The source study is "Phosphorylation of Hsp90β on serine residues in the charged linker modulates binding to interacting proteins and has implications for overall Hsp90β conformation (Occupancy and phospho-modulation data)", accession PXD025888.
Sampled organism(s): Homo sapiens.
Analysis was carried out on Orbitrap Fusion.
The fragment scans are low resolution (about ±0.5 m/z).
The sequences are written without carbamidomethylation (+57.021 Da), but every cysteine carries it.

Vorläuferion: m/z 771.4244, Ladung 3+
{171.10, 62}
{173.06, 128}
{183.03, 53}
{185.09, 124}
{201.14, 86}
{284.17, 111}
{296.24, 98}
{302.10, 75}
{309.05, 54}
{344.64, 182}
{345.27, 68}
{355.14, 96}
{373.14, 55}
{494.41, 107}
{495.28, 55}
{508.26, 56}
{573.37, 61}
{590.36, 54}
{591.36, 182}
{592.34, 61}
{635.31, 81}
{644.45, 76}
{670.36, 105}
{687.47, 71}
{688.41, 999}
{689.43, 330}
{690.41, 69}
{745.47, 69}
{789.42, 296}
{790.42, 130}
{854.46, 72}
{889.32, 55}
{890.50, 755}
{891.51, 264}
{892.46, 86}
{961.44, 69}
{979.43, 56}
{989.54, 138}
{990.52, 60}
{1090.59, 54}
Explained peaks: {"185.09": "y_1 +R(+10.01)", "284.17": "y_2 +V", "494.41": "y_4 +PL", "591.36": "y_5 +P", "296.24": "y_5++", "688.41": "y_6 +P", "344.64": "y_6++", "789.42": "y_7 +T", "890.50": "y_8 +T", "989.54": "y_9 +V", "1090.59": "y_10 +T", "201.14": "b_2 +EA", "302.10": "b_3 +T", "373.14": "b_4 +A", "979.43": "b_10", "573.37": "y_5-H2O", "670.36": "y_6-H2O", "183.03": "b_2-H2O", "355.14": "b_4-H2O", "173.06": "a_2", "592.34": "y_5 13C", "689.43": "y_6 13C", "790.42": "y_7 13C", "891.51": "y_8 13C", "990.52": "y_9 13C"}
Suggested sequence: EATAQK(+8.01)PTGSVGSTVTTPPPLVR(+10.01)
Certainty: confident, 99%
Monoisotopic mass: 2311.2502 Da | Error: +0.5 ppm | Cleavages seen: 13 of 22 | Source protein: Transcriptional repressor p66-alpha (GATAD2A, Q86YP4) | Location: 173-195 | Organism: Homo sapiens | Observed mass: 2311.251 Da